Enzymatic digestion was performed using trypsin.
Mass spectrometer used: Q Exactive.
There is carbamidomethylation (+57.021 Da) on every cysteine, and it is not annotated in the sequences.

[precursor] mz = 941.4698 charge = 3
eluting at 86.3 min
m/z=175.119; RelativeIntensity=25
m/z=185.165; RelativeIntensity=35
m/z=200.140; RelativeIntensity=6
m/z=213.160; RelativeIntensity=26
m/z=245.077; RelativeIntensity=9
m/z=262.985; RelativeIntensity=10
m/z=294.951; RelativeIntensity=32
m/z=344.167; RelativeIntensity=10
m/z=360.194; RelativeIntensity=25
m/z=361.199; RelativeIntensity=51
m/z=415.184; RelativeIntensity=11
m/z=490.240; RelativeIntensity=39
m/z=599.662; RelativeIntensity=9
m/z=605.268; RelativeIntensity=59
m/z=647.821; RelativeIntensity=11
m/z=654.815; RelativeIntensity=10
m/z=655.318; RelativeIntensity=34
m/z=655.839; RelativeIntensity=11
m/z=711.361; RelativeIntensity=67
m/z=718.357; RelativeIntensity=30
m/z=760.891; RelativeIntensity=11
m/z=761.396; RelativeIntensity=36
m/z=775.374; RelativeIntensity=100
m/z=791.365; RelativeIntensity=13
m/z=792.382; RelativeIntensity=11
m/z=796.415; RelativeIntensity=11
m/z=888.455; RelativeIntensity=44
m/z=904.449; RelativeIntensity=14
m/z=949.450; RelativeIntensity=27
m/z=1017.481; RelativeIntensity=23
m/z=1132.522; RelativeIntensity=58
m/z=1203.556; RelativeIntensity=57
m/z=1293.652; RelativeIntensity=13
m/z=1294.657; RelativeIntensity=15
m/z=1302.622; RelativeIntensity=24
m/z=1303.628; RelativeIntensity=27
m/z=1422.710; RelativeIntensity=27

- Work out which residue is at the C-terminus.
  Arginine, written R.

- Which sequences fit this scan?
  IVM[Oxidation]LTGDHPEIAQVVADELGIDEWR [confident, 99%]

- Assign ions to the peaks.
  175.119 is y1; 185.165 is a2; 213.160 is b2; 245.077 is DE internal; 344.167 is y2-17; 360.194 is b3; 361.199 is y2; 415.184 is VADE internal; 490.240 is y3; 605.268 is y4; 711.361 is b13^2; 718.357 is y5; 760.891 is b14^2; 775.374 is y6; 792.382 is y14-17^2; 888.455 is y7; 1132.522 is y9; 1203.556 is y10; 1293.652 is b12; 1294.657 is b12+i; 1302.622 is y11; 1303.628 is y11+i

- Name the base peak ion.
  The peak at m/z 775.374 belongs to y6, i.e. the last 6 residues (GIDEWR), charge 1+.

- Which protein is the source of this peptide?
  Manganese-exporting P-type ATPase (ctpC, P9WPT5), residues 559 to 583.

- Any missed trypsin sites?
  No, none.